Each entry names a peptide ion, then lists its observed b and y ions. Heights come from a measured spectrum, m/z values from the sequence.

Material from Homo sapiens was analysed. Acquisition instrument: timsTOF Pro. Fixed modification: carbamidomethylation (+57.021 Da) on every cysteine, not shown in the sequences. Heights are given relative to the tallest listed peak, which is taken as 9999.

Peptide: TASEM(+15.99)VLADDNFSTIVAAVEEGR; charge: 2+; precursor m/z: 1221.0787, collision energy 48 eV
1622.766  2517 <y15>
1131.600  3774 <y11>
1044.568  8940 <y10>
943.521  4768 <y9>
830.437  2583 <y8>
819.392  8544 <b8>
748.355  2715 <b7>
731.368  4172 <y7>
660.331  4570 <y6>
635.271  6288 <b6>
589.294  3376 <y5>
536.202  5693 <b5>
490.226  9999 <y4>
361.183  1920 <y3>

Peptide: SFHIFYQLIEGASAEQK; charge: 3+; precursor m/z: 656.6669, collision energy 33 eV
1149.609  1202 <b9>
1045.552  1091 <y10>
1036.525  4270 <b8>
932.468  2644 <y9>
923.441  2236 <b7>
819.384  4751 <y8>
795.382  2495 <b6>
690.342  9999 <y7>
668.340  1608 <b11++>
633.320  3955 <y6>
632.319  2661 <b5>
575.308  1608 <b9++>
562.283  1460 <y5>
485.251  2329 <b4>
475.251  1682 <y4>
466.738  2052 <y9++>
462.224  1312 <b7++>
404.214  1830 <y3>
398.195  2624 <b6++>
372.167  887 <b3>
275.171  1442 <y2>

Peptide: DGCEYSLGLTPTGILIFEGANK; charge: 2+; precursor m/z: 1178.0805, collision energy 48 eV
1464.667  3999 <b14>
1259.699  3071 <y12>
1096.462  4643 <b10>
995.414  7641 <b9>
882.330  4428 <b8>
825.308  9999 <b7>
778.409  2285 <y7>
712.224  5288 <b6>
665.325  6069 <y6>
625.192  5429 <b5>
462.129  4570 <b4>
389.214  8070 <y4>

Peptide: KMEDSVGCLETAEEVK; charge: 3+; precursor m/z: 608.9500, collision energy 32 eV
1149.491  2152 <b10>
1135.530  7529 <y10>
1078.509  3796 <y9>
1020.449  4367 <b9>
918.478  4746 <y8>
907.365  5444 <b8>
805.394  8163 <y7>
747.334  4494 <b7>
690.313  2973 <b6>
676.351  8608 <y6>
661.292  4873 <b12++>
591.244  4619 <b5>
575.304  5317 <y5>
510.728  5507 <b9++>
504.266  4494 <y4>
504.212  3418 <b4>
374.171  9999 <b7++>

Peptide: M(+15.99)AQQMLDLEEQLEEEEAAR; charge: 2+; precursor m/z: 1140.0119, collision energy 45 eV
1673.786  4841 <y14>
1575.703  3332 <b13>
1560.702  3571 <y13>
1446.660  3413 <b12>
1332.591  4760 <y11>
1205.518  3889 <b10>
1203.549  5873 <y10>
1074.506  8173 <y9>
947.432  5000 <b8>
946.448  6747 <y8>
834.348  4284 <b7>
833.364  5161 <y7>
719.321  8251 <b6>
704.321  3730 <y6>
606.237  5395 <b5>
575.278  9999 <y5>
475.197  7221 <b4>
446.236  4841 <y4>

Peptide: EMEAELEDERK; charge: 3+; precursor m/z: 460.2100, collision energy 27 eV
1118.532  2475 <y9>
989.490  1348 <y8>
918.453  1372 <y7>
789.410  6913 <y6>
676.326  9999 <y5>
625.290  2868 <y10++>
590.213  2254 <b5>
559.770  221 <y9++>
547.283  9730 <y4>
495.249  4265 <y8++>
461.170  2303 <b4>
459.730  2917 <y7++>
432.257  3554 <y3>
395.209  4094 <y6++>
390.133  1666 <b3>
303.214  4069 <y2>

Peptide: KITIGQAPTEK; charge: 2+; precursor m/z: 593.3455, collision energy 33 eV
1057.589  2020 <y10>
1039.578  2474 <b10>
944.505  7626 <y9>
843.457  7118 <y8>
730.373  9696 <y7>
712.435  3889 <b7>
673.352  3232 <y6>
545.293  5102 <y5>
474.256  9999 <y4>
456.318  3737 <b4>
242.186  4443 <b2>

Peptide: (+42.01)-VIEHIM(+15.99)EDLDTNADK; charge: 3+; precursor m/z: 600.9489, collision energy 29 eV
1468.662  6191 <b12>
1020.448  2129 <y9>
891.405  5224 <y8>
776.378  8647 <y7>
734.835  8578 <b12++>
677.813  581 <b11++>
663.294  9999 <y6>
584.245  6127 <y10++>
548.267  1612 <y5>
447.220  6840 <y4>
274.637  5742 <y5++>

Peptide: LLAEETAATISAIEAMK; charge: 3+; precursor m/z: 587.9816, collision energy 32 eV
1105.592  3567 <y11>
1034.555  1274 <y10>
963.518  3183 <y9>
900.467  3630 <b9>
862.470  2165 <y8>
799.420  5161 <b8>
749.386  9999 <y7>
662.354  5161 <y6>
657.345  7831 <b6>
591.317  5859 <y5>
478.233  4140 <y4>
349.190  6689 <y3>
298.213  6498 <b3>
278.153  6689 <y2>

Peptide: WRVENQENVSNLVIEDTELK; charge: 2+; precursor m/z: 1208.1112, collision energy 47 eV
1155.554  9174 <b9>
946.509  6786 <y8>
942.443  3852 <b7>
847.441  6699 <y7>
605.314  9999 <y5>
571.299  8715 <b4>

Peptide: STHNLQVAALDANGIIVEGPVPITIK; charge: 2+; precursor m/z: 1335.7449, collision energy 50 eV
1221.622  4226 <b12>
1035.558  5668 <b10>
922.474  6699 <b9>
851.437  7421 <b8>
824.524  5361 <y8>
780.400  4948 <b7>
571.381  9999 <y5>
440.189  5361 <b4>

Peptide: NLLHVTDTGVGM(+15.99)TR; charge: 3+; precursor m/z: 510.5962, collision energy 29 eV
1052.504  3132 <y10>
953.436  5532 <y9>
951.489  3933 <b9>
852.388  3999 <y8>
793.420  7797 <b7>
737.361  9135 <y7>
678.393  2199 <b6>
636.313  6401 <y6>
595.285  9999 <y11++>
579.292  2932 <y5>
577.346  3867 <b5>
554.293  6132 <b11++>
480.223  6401 <y4>
478.277  3667 <b4>
476.248  8197 <b9++>
447.738  6332 <b8++>
423.202  4533 <y3>

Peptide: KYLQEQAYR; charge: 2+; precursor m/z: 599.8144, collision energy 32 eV
1070.526  2990 <y8>
907.463  5566 <y7>
794.379  7524 <y6>
666.321  5258 <y5>
537.278  9276 <y4>
405.250  9999 <b3>